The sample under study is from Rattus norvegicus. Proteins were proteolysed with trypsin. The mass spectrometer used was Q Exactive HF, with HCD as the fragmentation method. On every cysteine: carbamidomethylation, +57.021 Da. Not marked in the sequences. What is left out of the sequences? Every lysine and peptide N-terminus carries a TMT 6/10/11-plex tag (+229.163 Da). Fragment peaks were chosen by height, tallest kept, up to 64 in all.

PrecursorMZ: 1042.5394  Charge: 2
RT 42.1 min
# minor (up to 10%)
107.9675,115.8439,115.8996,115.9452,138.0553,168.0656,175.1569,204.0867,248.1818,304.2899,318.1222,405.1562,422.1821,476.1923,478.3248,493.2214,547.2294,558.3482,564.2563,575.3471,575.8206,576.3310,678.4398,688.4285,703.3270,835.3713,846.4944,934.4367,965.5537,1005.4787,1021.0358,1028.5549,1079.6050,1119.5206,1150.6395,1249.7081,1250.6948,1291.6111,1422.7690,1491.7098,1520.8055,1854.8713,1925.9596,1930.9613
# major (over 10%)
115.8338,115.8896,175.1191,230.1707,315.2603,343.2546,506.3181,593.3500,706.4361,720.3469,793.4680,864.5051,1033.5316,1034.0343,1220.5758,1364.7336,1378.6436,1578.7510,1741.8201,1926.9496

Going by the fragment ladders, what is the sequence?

Since the precursor at m/z 1042.5394 has charge 2+, its neutral mass is 2083.064 Da.

From a start of water plus a proton (19.018), the y ions read from the C-terminal end:
y1 175.1191: +156.1013 = R
y3 422.1821: +247.0630 = a gap that may be C(+57.02) + S (this step gives no order)
y4 493.2214: +71.0393 = A
y5 564.2563: +71.0349 = A
y 720.3469: +156.0906 = a gap that may be R, or G + V (this step gives no order)
y 835.3713: +115.0244 = D
y 934.4367: +99.0654 = V
y 1005.4787: +71.0420 = A
y 1119.5206: +114.0419 = N
y 1220.5758: +101.0552 = T
y 1291.6111: +71.0353 = A
y 1378.6436: +87.0325 = S
y 1491.7098: +113.0662 = L/I
y 1578.7510: +87.0412 = S
y 1741.8201: +163.0691 = Y
From the end of the y ladder to the whole peptide (MH+): 342.25 = L/I with the terminal +229.16

b ladder from the N-terminus, baseline proton = 1.007:
b1 343.2546: +342.2473 = L/I with the terminal +229.16
b2 506.3181: +163.0635 = Y
b3 593.3500: +87.0319 = S
b4 706.4361: +113.0861 = L/I
b5 793.4680: +87.0319 = S
b6 864.5051: +71.0371 = A
b7 965.5537: +101.0486 = T
b8 1079.6050: +114.0513 = N
b9 1150.6395: +71.0345 = A
b10 1249.7081: +99.0686 = V
b11 1364.7336: +115.0255 = D
b13 1520.8055: +156.0719 = a gap that may be G + V (this step gives no order)

Together the steps give LYSLSATNAVD(156.0719 Da)AA(247.0630 Da)R, with each open stretch written as its mass. Each L may be isoleucine.

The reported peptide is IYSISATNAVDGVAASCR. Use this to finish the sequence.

156.0719: GV, 156.090 by calculation
247.0630: SC(cam), 247.063 by calculation
The peptide's calculated mass is 2083.057 Da.

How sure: 99%
Assigned peaks: y1 at 175.1191, y3 at 422.1821, y4 at 493.2214, y5 at 564.2563, y7 at 720.3469, y8 at 835.3713, y9 at 934.4367, y10 at 1005.4787, y11 at 1119.5206, y12 at 1220.5758, y13 at 1291.6111, y14 at 1378.6436, y15 at 1491.7098, y16 at 1578.7510, y17 at 1741.8201, b1 at 343.2546, b2 at 506.3181, b3 at 593.3500, b4 at 706.4361, b5 at 793.4680, b6 at 864.5051, b7 at 965.5537, b8 at 1079.6050, b9 at 1150.6395, b10 at 1249.7081, b11 at 1364.7336, b13 at 1520.8055, y2-17 at 318.1222, y3-17 at 405.1562, y4-17 at 476.1923, y5-17 at 547.2294, y7-17 at 703.3270, b3-18 at 575.3471, b4-18 at 688.4285, b6-18 at 846.4944, a1 at 315.2603, a2 at 478.3248, a4 at 678.4398, prec-18^2 at 1033.5316, prec-17^2 at 1034.0343, whole tag at 230.1707